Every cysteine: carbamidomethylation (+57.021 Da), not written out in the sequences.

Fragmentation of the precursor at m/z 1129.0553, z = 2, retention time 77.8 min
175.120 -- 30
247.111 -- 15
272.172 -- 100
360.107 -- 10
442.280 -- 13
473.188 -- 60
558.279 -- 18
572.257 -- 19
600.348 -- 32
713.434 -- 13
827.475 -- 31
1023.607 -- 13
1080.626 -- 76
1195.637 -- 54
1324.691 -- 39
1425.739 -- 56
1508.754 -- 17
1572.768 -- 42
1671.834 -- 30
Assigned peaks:
175.120,y1
272.172,y2
442.280,y4
600.348,y6
713.434,y7
827.475,y8
1023.607,y10
1080.626,y11
1195.637,y12
1324.691,y13
1425.739,y14
1572.768,y15
1671.834,y16
473.188,b4
247.111,internal-VM(ox)
360.107,internal-EDD
Rank 1: IEDDIVM(ox)TEDGPVNLSAGIPR
Confidence in the match: 99%
Calculated monoisotopic mass: 2256.0944 Da; Precursor error: +0.7 ppm; Explained intensity: 92%; Bond coverage: 14 of 20; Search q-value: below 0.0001; Precursor neutral mass: 2256.096 Da; Order not shown by the fragments: I1-D4, P12-V13, S16-A17, G18-I19

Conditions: The biological source of the sample is Microbacterium sp. Sample conditions: strain: HG3. Cleavage enzyme: trypsin. These spectra were measured on Q Exactive HF.